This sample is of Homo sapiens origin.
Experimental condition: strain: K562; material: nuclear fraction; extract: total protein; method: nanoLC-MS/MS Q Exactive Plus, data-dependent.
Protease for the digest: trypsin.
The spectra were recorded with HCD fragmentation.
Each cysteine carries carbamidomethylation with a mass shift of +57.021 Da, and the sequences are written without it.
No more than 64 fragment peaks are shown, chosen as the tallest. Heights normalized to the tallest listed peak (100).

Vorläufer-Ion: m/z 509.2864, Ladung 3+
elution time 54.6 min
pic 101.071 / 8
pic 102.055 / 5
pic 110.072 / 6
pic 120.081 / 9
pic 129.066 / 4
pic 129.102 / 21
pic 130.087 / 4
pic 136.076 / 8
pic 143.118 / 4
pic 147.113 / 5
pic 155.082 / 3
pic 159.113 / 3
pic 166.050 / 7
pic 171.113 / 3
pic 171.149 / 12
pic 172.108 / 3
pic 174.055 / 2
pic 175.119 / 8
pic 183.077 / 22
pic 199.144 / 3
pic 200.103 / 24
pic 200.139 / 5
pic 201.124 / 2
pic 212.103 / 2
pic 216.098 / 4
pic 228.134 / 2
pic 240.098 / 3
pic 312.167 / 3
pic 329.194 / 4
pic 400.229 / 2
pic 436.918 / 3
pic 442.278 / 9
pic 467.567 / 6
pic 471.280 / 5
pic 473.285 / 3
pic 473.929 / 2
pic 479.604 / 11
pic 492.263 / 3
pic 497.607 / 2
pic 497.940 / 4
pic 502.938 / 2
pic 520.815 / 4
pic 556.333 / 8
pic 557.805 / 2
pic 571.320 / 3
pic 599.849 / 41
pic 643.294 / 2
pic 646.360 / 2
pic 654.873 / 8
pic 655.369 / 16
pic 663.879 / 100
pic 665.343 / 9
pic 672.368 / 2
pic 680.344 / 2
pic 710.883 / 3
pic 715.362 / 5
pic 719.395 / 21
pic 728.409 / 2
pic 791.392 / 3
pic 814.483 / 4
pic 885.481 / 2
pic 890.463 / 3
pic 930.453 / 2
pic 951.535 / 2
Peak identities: {"y1 +R": 175.119, "y3 +GP": 329.194, "y4 +I": 442.278, "y5 +E": 571.320, "y6 +T": 672.368, "y8++ +RL": 471.280, "y9++ +V": 520.815, "y10++ +A": 556.333, "y11++ +S": 599.849, "y12++ +Q": 663.879, "b2 +AQ": 200.103, "y3-NH3": 312.167, "y12-H2O++": 654.873, "y12-NH3++": 655.369, "y13-NH3++": 719.395, "b2-NH3": 183.077, "a2": 172.108, "int AV-CO": 143.118, "int GP": 155.082, "int AV": 171.113, "int QS": 216.098, "Q immonium": 101.071, "E immonium": 102.055}
Peptide: AQQSAVRLTEIGPR
Confidence in the match: near certain, 99%
Modifications: none
Monoisotopic mass: 1524.8372 Da
Mass error: +0.1 ppm
Bond coverage: 10 of 13
Protein's organism: Homo sapiens
Stretches of unproven order: A1-Q2, R7-L8, G12-P13